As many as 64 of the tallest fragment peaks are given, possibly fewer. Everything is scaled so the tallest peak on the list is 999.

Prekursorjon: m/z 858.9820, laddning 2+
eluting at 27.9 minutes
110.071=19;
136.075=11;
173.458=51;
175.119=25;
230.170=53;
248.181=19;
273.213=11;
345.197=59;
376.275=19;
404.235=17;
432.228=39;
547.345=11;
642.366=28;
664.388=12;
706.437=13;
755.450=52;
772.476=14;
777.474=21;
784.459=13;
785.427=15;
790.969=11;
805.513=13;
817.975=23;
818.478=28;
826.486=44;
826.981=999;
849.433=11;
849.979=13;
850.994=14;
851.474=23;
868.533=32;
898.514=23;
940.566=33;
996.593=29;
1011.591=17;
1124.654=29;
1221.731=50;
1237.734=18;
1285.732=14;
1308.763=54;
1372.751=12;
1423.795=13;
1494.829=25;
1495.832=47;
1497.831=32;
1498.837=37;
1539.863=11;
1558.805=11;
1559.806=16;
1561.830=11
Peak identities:
- 175.119: y1
- 849.433: y7
- 1285.732: y11
- 1372.751: y12
- 345.197: b1
- 432.228: b2
- 642.366: b4
- 755.450: b5
- 868.533: b6
- 996.593: b7
- 1124.654: b8
- 1237.734: b9
- 785.427: y7-CH4SO
- 898.514: y8-CH4SO
- 1011.591: y9-CH4SO
- 1221.731: y11-CH4SO
- 1308.763: y12-CH4SO
- 404.235: a2
- 826.981: precursor-CH4SO++
- 849.979: precursor-H2O++
- 230.170: cleaved tag
Candidates, best first: {"[TMT6plex]-DSPLLLQQISAM[Oxidation]R": 0.99}
Theoretical neutral mass: 1715.9443 Da | Precursor mass error: +3.0 ppm | Matched intensity: 73% | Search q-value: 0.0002 | From protein: Dynactin subunit 1 (DCTN1, Q14203) | Position in protein: 1089-1101 | Organism: Homo sapiens | Measured neutral mass: 1715.949 Da | Residues the ladder does not order: P3-L4, S10-M12

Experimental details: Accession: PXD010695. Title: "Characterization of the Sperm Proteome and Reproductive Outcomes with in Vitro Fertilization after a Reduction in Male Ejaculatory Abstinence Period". Taxon: Homo sapiens. The enzyme used for digestion was trypsin. Fragment spectra were generated by HCD and measured on Orbitrap Fusion.